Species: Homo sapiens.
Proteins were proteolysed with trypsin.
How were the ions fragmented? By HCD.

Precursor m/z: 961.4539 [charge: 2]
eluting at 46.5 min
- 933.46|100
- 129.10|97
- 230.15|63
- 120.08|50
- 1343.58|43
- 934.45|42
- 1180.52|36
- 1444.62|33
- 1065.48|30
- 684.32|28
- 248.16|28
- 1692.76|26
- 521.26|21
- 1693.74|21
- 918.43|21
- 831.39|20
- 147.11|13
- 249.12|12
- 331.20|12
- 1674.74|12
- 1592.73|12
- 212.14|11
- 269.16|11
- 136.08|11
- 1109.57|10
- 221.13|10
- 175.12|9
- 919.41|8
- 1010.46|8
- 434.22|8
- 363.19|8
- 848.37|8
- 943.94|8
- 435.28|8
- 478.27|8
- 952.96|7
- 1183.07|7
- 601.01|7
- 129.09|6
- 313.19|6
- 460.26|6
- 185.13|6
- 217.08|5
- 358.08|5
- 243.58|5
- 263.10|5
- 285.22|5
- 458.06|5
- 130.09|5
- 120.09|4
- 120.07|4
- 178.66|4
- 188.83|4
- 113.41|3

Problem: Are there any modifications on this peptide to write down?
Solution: No, none to report.

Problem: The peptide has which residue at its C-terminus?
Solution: Lysine [K].

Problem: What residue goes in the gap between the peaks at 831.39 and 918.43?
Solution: They sit 87.04 apart, and that matches serine (S) (residue mass 87.03).

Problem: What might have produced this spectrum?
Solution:
1. TKTFTYDFSFYSADTK (0.99)

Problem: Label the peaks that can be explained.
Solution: 129.10 y(1)-H2O | 230.15 b(2) | 120.08 imm(F) | 1343.58 y(11) | 1180.52 y(10) | 1444.62 y(12) | 1065.48 y(9) | 684.32 y(6) | 248.16 y(2) | 1692.76 y(14) | 521.26 y(5) | 918.43 y(8) | 831.39 y(7) | 147.11 y(1) | 249.12 int. TF | 331.20 b(3) | 1674.74 b(14) | 212.14 b(2)-H2O | 136.08 imm(Y) | 221.13 int. TF-CO | 434.22 y(4) | 363.19 y(3) | 478.27 b(4) | 313.19 b(3)-H2O | 460.26 b(4)-H2O | 217.08 int. DT | 263.10 int. DF | 130.09 y(1)-NH3

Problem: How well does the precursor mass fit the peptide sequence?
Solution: The mass error is +7.8 ppm, as the calculated m/z is 961.4464.

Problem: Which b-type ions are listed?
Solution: b2, b3, b4 and b14.

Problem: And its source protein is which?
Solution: Kinesin-like protein KIF16B (KIF16B, Q96L93), residues 53 to 68.

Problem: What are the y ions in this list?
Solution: y1, y2, y3, y4, y5, y6, y7, y8, y9, y10, y11, y12 and y14.